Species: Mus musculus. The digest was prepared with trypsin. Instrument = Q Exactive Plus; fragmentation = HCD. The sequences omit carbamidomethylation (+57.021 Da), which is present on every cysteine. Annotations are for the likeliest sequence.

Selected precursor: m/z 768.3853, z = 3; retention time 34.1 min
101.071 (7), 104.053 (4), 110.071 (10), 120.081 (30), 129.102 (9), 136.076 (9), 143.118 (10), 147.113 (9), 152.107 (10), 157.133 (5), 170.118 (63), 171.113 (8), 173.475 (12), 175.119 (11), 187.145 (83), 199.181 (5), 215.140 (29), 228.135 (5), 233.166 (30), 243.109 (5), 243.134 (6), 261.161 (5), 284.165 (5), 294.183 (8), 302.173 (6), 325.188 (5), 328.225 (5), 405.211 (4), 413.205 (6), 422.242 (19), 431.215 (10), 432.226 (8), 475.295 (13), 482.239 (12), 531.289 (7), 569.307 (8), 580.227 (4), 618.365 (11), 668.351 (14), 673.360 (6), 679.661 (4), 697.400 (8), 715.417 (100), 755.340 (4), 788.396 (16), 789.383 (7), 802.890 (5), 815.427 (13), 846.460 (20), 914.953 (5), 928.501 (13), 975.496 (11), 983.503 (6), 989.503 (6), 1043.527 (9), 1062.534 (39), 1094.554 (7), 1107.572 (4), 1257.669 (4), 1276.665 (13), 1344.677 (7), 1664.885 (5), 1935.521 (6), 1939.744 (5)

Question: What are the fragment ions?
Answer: 175.119 y1; 432.226 y3; 531.289 y4; 668.351 y5; 815.427 y6; 928.501 y7; 1043.527 y8; 1257.669 y9; 1344.677 y10; 802.890 y12++; 215.140 b2; 328.225 b3; 914.953 y14-H2O++; 187.145 a2; 413.205 int(ESK[hydroxyisobutyryl]-H2O); 431.215 int(ESK[hydroxyisobutyryl]); 101.071 imm Q; 104.053 imm M; 110.071 imm H; 120.081 imm F

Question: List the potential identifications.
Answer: TLLEQNMESK[hydroxyisobutyryl]DLFHVEQR, probability 90%